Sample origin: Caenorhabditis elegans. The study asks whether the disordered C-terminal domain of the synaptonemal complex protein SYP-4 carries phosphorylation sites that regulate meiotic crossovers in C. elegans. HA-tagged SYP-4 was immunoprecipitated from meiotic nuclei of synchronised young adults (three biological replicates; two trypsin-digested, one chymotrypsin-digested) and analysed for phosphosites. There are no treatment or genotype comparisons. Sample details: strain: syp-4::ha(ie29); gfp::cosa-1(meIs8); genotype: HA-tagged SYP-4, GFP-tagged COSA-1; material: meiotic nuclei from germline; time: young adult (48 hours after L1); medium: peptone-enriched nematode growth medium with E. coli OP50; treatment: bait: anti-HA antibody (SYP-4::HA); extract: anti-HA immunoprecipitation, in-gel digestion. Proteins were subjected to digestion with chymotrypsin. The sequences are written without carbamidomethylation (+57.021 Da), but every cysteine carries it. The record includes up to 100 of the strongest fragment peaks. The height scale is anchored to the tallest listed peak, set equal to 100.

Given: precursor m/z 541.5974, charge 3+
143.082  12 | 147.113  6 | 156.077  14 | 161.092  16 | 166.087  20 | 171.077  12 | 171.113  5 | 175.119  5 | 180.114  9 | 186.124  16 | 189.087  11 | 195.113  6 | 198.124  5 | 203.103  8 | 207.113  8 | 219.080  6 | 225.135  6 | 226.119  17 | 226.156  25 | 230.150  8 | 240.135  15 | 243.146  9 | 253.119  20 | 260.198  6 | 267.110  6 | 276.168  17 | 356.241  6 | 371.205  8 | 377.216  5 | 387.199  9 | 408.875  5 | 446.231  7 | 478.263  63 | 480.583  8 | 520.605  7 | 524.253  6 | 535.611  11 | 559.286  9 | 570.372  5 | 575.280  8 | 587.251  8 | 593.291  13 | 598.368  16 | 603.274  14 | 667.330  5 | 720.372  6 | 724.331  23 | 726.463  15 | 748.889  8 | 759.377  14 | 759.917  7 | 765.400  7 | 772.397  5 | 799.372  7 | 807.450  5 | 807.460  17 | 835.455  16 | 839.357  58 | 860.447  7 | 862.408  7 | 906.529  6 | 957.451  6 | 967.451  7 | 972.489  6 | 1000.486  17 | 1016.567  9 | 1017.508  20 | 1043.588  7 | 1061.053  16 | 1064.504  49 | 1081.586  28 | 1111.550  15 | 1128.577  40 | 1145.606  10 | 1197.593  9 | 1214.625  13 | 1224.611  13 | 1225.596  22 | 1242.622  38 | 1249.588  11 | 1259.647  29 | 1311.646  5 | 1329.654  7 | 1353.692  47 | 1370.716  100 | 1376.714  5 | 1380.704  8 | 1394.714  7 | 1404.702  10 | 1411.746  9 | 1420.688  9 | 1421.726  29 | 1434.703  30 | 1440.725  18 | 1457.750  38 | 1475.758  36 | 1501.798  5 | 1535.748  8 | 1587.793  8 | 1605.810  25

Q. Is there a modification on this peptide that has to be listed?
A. No.

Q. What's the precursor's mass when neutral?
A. From (m/z − 1.00728) × 3 we get 1621.770 Da.

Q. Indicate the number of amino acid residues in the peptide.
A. Peptide length = 15 residues.

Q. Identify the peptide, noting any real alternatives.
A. STGKGQPKDMDTRTT
ID confidence: confident, 99%

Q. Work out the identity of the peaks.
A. 377.216 -> y3; 478.263 -> y4; 593.291 -> y5; 724.331 -> y6; 839.357 -> y7; 967.451 -> y8; 1064.504 -> y9; 1249.588 -> y11; 1434.703 -> y13; 1535.748 -> y14; 189.087 -> b2; 559.286 -> b6; 203.103 -> y2-H2O; 575.280 -> y5-H2O; 759.377 -> y14-H2O++; 171.077 -> b2-H2O; 207.113 -> b5-H2O++; 161.092 -> a2; 243.146 -> int. GKG; 371.205 -> int. GKGQ; 587.251 -> int. PKDMD

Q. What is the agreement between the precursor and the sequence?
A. m/z (calc) = 541.5983; error = -1.6 ppm.

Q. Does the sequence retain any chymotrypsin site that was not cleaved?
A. No missed cleavages.